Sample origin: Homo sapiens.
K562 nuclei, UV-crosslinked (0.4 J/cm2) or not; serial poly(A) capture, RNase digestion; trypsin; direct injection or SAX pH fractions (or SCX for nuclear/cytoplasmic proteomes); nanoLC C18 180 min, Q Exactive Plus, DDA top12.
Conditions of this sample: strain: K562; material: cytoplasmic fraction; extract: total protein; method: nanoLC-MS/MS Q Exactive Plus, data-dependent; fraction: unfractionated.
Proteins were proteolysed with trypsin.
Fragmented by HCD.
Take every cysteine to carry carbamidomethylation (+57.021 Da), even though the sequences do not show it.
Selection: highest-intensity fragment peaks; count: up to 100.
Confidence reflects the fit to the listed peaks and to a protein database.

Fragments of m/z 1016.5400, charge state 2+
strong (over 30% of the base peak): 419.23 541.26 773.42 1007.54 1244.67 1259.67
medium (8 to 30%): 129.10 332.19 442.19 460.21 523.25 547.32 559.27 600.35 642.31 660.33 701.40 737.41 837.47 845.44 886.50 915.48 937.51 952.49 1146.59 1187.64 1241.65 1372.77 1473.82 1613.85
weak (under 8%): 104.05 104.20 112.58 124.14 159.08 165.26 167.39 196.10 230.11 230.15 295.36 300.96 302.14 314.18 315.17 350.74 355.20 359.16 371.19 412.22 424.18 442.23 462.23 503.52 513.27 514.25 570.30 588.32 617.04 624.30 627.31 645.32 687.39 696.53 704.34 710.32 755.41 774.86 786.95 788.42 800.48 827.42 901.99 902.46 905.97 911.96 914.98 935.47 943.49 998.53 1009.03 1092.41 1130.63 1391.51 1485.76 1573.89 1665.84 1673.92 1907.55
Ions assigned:
m/z 104.05: imm. M
m/z 129.10: y1-H2O+
m/z 159.08: b2+
m/z 230.11: b3+
m/z 230.15: internal TK
m/z 302.14: internal AET
m/z 314.18: y3-H2O+
m/z 315.17: y3-NH3+
m/z 332.19: y3+
m/z 355.20: internal PEK
m/z 359.16: b4+
m/z 419.23: y4+
m/z 442.19: b5-H2O+
m/z 460.21: b5+
m/z 541.26: b6-H2O+
m/z 547.32: y5+
m/z 559.27: b6+
m/z 627.31: internal PEKSQG
m/z 642.31: b7-H2O+
m/z 660.33: b7+
m/z 737.41: y14++
m/z 755.41: y7-H2O+
m/z 773.42: y7+
m/z 786.95: y15++
m/z 788.42: b8+
m/z 827.42: b9-H2O+
m/z 837.47: y16++
m/z 845.44: b9+
m/z 886.50: y8+
m/z 901.99: y17++
m/z 902.46: b10+
m/z 905.97: b18-H2O++
m/z 914.98: b18++
m/z 915.48: b18++ M+1
m/z 937.51: y18++
m/z 943.49: b19++
m/z 1007.54: parent-H2O++
m/z 1130.63: y10+
m/z 1146.59: b12+
m/z 1187.64: y11+
m/z 1241.65: b13-H2O+
m/z 1244.67: y12+
m/z 1259.67: b13+
m/z 1372.77: y13+
m/z 1473.82: y14+
m/z 1485.76: b15+
m/z 1613.85: b16+
m/z 1673.92: y16+
Proposed peptide: SAAETVTKGGIMLPEKSQGK
Reliability: 99%
PTMs: none; Elemental formula: C86H150N24O30S; Theoretical neutral mass: 2031.0670 Da; Mass error: -0.8 ppm; Explained intensity: 81%; Protein's organism: Homo sapiens; Precursor neutral mass: 2031.065 Da